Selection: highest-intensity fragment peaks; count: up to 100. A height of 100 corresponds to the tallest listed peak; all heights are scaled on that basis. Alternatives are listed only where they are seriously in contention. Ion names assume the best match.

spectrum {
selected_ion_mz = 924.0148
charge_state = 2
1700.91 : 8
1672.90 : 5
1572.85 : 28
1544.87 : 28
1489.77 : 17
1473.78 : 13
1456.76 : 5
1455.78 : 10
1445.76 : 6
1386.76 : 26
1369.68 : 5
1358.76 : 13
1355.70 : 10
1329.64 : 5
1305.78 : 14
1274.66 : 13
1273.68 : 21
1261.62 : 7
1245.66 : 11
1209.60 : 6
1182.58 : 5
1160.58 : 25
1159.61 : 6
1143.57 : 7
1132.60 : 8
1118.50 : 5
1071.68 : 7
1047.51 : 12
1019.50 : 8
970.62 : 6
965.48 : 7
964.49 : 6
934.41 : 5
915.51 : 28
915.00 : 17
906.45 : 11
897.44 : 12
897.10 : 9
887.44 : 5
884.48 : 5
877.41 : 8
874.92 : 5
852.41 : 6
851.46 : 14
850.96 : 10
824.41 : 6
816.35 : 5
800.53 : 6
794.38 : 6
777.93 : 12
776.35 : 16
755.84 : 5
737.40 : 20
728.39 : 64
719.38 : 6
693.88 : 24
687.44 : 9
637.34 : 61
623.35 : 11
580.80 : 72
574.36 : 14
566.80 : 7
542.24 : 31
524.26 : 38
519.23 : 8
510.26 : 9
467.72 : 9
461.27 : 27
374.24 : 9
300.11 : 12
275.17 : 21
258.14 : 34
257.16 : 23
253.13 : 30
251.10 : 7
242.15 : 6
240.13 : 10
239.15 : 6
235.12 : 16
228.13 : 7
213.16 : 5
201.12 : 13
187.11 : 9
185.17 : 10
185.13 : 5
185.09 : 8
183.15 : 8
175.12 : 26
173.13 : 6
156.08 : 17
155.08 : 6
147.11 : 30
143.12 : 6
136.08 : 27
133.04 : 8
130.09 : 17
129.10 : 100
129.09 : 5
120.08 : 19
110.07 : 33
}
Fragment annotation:
| m/z | ion |
|---|---|
| 110.07 | immonium H |
| 129.10 | y1-H2O |
| 130.09 | y1-NH3 |
| 147.11 | y1 |
| 173.13 | internal LS-CO |
| 187.11 | internal SV |
| 201.12 | internal LS |
| 228.13 | internal VQ |
| 235.12 | internal PH |
| 257.16 | y2-H2O |
| 258.14 | y2-NH3 |
| 275.17 | y2 |
| 300.11 | b2 |
| 374.24 | y3 |
| 461.27 | y4 |
| 467.72 | b8(2+) |
| 524.26 | b9(2+) |
| 542.24 | b4 |
| 574.36 | y5 |
| 580.80 | b10(2+) |
| 637.34 | b11(2+) |
| 687.44 | y6 |
| 693.88 | b12(2+) |
| 728.39 | b13-H2O(2+) |
| 737.40 | b13(2+) |
| 776.35 | b6 |
| 777.93 | b14-H2O(2+) |
| 800.53 | y7 |
| 850.96 | b15(2+) |
| 851.46 | b15(2+) iso1 |
| 877.41 | b7 |
| 915.00 | parent-H2O(2+) |
| 915.51 | parent-NH3(2+) |
| 934.41 | b8 |
| 970.62 | y9 |
| 1047.51 | b9 |
| 1071.68 | y10 |
| 1132.60 | a10 |
| 1143.57 | b10-NH3 |
| 1160.58 | b10 |
| 1273.68 | b11 |
| 1305.78 | y12 |
| 1358.76 | a12 |
| 1386.76 | b12 |
| 1455.78 | b13-H2O |
| 1456.76 | b13-NH3 |
| 1473.78 | b13 |
| 1544.87 | a14 |
| 1572.85 | b14 |
| 1700.91 | b15 |
Top hit: C(pyrocam)RIEPHTGLLLLSVQK
How sure: 75%

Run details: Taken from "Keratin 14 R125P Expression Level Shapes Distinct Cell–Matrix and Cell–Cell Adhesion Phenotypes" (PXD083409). Species: Homo sapiens. Experimental condition: material: integrin adhesion complexes from keratinocytes; time: 72 h culture; extract: DTBP-crosslinked integrin adhesion complex isolation, in-gel trypsin digestion. Peptides were produced with trypsin as the protease. MS used: Q Exactive HF.